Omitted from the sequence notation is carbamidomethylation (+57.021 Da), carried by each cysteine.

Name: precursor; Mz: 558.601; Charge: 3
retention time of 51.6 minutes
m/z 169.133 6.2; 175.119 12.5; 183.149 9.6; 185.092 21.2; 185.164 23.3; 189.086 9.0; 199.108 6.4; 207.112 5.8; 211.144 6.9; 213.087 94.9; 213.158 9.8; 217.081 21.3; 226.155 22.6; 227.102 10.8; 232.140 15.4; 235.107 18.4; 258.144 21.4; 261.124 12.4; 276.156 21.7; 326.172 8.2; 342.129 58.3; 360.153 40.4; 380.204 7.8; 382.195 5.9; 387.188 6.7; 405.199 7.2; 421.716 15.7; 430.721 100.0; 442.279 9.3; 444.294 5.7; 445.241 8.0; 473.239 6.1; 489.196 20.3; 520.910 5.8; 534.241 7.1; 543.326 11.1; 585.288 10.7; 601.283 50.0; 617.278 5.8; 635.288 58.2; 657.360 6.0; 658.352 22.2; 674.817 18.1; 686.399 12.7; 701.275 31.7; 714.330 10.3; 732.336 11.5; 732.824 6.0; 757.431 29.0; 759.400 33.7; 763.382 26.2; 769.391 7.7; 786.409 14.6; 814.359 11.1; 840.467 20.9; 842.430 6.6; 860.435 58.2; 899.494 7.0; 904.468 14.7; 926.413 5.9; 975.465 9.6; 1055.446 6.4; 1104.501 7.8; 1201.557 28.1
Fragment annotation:
y2 +EK 276.156
y3 +E 405.199
y4 +E 534.241
y5 +T 635.288
y6 +K 763.382
y6^2 382.195
y7 +P 860.435
y7^2 430.721
y8 +D 975.465
y9 +E 1104.501
y10 +P 1201.557
y10^2 601.283
y11^2 +F 674.817
y12^2 +D 732.336
y13^3 +P 520.910
b2 +IP 211.144
b3 +D 326.172
b4 +F 473.239
b7 +PED 814.359
y2-H2O 258.144
y3-H2O 387.188
y5-H2O 617.278
y7-H2O 842.430
y7-H2O^2 421.716
a2 183.149
a4 445.241
internal PD-CO 185.092
internal PE-CO 199.108
internal PD 213.087
internal PK 226.155
internal PE 227.102
internal PED 342.129
internal PDF 360.153
internal DFPE 489.196
internal PKTEE 585.288
internal PDFPED 701.275
internal PKTEEE 714.330
Peptide matches:
1. IPDFPEDPKTEEEK (prob. 0.99)
Formula: C74H112N16O28; Calculated monoisotopic mass: 1672.7832 Da; Bonds covered: 12 of 13; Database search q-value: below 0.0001; Source protein: Isocitrate dehydrogenase [NADP] (icdA, Q1LGX5); Location: 109-122; Residues the ladder does not order: E13-K14
Likely also present: VLM(ox)ANQLVGR (2+, m/z 558.81): y1 175.119, b2 213.158, y2 232.140, y4 444.294, y6 686.399, y7 757.431, y8 904.468

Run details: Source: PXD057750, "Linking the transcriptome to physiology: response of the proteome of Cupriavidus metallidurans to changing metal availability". This one is from Cupriavidus metallidurans CH34. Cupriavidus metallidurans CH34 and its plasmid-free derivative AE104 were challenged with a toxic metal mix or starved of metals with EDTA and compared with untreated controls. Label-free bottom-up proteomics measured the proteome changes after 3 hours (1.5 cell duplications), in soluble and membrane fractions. The protease used was trypsin. MS2 spectra: HCD, acquired on Orbitrap Exploris 480.